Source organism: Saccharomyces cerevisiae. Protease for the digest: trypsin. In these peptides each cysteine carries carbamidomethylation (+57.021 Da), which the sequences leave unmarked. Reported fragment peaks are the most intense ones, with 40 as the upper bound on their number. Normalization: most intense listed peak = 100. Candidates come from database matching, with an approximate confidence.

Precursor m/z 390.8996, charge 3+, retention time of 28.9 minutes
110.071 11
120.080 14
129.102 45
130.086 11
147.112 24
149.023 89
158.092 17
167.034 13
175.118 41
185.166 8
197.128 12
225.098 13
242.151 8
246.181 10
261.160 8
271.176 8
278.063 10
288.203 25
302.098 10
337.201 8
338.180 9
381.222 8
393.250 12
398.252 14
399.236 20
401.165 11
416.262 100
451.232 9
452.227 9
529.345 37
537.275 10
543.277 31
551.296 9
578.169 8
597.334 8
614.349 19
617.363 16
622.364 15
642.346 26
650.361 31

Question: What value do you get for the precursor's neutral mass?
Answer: 1169.677 Da, i.e. (m/z − 1.00728) × 3.

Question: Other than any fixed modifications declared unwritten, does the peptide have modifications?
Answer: No.

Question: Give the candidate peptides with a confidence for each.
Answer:
1) KIEGDVIQLR, 99%

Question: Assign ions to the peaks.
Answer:
416.262	y3
175.118	y1
529.345	y4
543.277	b5
642.346	b6
288.203	y2
399.236	y3-NH3
614.349	a6
158.092	y1-NH3
398.252	y3-H2O
401.165	internal EGDV
302.098	internal EGD
271.176	y2-NH3

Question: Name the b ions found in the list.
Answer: b5 and b6.

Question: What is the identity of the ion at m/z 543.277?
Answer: m/z: 543.277 | Ion: b5 | Description: the first 5 residues (KIEGD), charge 1+

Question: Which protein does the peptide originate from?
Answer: Large ribosomal subunit protein mL49 (IMG2, P25642), residues 95 to 104.